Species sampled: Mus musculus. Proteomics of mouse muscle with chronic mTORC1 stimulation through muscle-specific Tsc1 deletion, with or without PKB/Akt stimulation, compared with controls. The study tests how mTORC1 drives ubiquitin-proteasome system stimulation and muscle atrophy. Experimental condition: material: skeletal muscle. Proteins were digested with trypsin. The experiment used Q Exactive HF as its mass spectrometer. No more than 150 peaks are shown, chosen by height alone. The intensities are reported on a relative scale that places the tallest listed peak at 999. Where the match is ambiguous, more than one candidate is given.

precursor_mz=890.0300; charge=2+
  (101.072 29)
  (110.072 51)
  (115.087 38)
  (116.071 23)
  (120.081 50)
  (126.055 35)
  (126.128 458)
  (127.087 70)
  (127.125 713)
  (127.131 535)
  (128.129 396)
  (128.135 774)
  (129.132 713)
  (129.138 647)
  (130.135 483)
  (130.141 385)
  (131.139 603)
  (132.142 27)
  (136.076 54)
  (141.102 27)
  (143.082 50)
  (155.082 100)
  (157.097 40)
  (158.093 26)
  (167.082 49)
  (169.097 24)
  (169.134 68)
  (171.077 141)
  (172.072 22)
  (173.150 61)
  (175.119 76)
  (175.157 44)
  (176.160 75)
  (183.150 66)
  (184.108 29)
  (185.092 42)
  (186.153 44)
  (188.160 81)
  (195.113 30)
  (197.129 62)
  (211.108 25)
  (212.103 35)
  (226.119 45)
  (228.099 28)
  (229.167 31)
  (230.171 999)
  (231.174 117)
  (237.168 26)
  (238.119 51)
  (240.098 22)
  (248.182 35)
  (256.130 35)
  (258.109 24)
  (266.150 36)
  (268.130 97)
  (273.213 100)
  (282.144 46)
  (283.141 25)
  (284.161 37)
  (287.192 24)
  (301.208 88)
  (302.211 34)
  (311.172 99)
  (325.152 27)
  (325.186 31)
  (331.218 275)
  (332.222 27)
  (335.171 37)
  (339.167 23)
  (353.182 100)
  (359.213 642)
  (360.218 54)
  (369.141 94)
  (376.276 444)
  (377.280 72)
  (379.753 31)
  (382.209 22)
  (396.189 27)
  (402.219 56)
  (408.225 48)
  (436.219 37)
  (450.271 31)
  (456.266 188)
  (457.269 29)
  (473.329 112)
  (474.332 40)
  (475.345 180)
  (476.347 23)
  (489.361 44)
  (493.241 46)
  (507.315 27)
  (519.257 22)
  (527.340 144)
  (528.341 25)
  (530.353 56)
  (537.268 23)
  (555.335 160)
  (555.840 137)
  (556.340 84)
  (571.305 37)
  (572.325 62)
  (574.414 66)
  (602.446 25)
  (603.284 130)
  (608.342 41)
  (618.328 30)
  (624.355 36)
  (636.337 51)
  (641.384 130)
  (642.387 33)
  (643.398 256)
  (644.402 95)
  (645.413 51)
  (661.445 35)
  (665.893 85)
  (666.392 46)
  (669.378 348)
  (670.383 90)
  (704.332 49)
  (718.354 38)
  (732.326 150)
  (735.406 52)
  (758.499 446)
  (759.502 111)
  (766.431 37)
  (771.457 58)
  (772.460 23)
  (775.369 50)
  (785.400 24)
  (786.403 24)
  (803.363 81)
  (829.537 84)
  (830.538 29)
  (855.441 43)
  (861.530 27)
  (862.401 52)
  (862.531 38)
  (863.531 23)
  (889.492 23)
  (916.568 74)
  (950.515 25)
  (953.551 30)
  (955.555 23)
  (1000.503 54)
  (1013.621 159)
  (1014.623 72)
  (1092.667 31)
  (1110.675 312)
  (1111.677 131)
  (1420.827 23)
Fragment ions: 376.276 y1 +K[TMT6plex], 475.345 y2 +V, 574.414 y3 +V, 661.445 y4 +S, 758.499 y5 +P, 829.537 y6 +A, 916.568 y7 +S, 1013.621 y8 +P, 507.315 y8++, 1110.675 y9 +P, 1420.827 y12 +PVN, 359.213 b1 +[TMT6plex]-E, 456.266 b2 +P, 555.335 b3 +V, 669.378 b4 +N, 766.431 b5 +P, 950.515 b7 +PS, 450.271 y7-NH3++, 1092.667 y9-H2O, 331.218 a1, 527.340 a3, 641.384 a4, 238.119 internal-PSA-H2O, 256.130 internal-PSA, 266.150 internal-PSV-H2O, 282.144 internal-PPS, 284.161 internal-PSV, 311.172 internal-PVN, 353.182 internal-PPSA, 396.189 internal-NPPS, 408.225 internal-PVNP, 537.268 internal-PPSAPS, 230.171 cleaved tag, 126.128 reporter ion, 127.125 reporter ion, 127.131 reporter ion, 128.129 reporter ion, 128.135 reporter ion, 129.132 reporter ion, 129.138 reporter ion, 130.135 reporter ion, 130.141 reporter ion, 131.139 reporter ion, 132.142 reporter ion 13C, 231.174 cleaved tag 13C, 332.222 a1 13C, 360.218 b1 13C, 377.280 y1 13C, 457.269 b2 13C, 476.347 y2 13C, 528.341 a3 13C, 556.340 b3 13C, 642.387 a4 13C, 670.383 b4 13C, 759.502 y5 13C, 830.538 y6 13C, 1014.623 y8 13C, 1111.677 y9 13C
Potential peptides: {"[TMT6plex]-EPVNPPSAPSVVK[TMT6plex]": "near certain, 99%"}
Modified residues: a TMT 6/10/11-plex tag on the N-terminus and a TMT 6/10/11-plex tag on K13; Formula: C75[13C]8H137N17[15N]2O23; Calculated monoisotopic mass: 1778.0344 Da; Precursor error: +6.2 ppm; Intensity explained: 72%; Protein match: Titin (Ttn, A2ASS6); Position in protein: 30038-30050; Residues whose order the peaks leave open: none